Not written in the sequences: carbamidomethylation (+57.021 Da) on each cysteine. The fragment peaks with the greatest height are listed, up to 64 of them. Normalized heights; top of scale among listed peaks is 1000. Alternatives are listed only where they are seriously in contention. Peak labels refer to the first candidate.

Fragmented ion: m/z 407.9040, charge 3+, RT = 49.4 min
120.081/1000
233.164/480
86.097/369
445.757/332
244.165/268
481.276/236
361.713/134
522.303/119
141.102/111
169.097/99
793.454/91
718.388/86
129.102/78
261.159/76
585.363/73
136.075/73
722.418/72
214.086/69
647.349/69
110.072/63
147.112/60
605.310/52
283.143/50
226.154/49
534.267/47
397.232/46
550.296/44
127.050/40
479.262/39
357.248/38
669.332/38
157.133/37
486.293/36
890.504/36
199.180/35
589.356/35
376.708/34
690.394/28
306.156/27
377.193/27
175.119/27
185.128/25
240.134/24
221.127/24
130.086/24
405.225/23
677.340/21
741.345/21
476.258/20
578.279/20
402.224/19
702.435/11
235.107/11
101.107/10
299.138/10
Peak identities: 147.11 y1 +K; 244.17 y2 +P; 357.25 y3 +L; 486.29 y4 +E; 585.36 y5 +V; 722.42 y6 +H; 361.71 y6++; 793.45 y7 +A; 397.23 y7++; 890.50 y8 +P; 445.76 y8++; 481.28 y9++ +A; 261.16 b2 +FI; 129.10 y1-H2O; 130.09 y1-NH3; 226.15 y2-H2O; 233.16 a2; 402.22 precursor-NH3+++; 141.10 AP-CO internal; 157.13 IA-CO internal; 169.10 AP internal; 185.13 IA internal; 240.13 APA internal; 306.16 PAH internal; 377.19 APAH internal; 405.23 PAHV internal; 479.26 HVEL internal; 534.27 PAHVE internal; 647.35 PAHVEL internal; 86.10 imm L/I; 101.11 imm K; 110.07 imm H; 120.08 imm F
Peptide: FIAPAHVELPK
Estimated confidence: high, 99%
Monoisotopic mass: 1220.6917 Da; Precursor error: -1.3 ppm; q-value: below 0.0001; Organism: Nasonia vitripennis; Observed mass: 1220.690 Da; Residues the ladder does not order: F1-I2

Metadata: This sample is of Nasonia vitripennis origin. Protease used: trypsin. The peptides were measured on Q Exactive HF.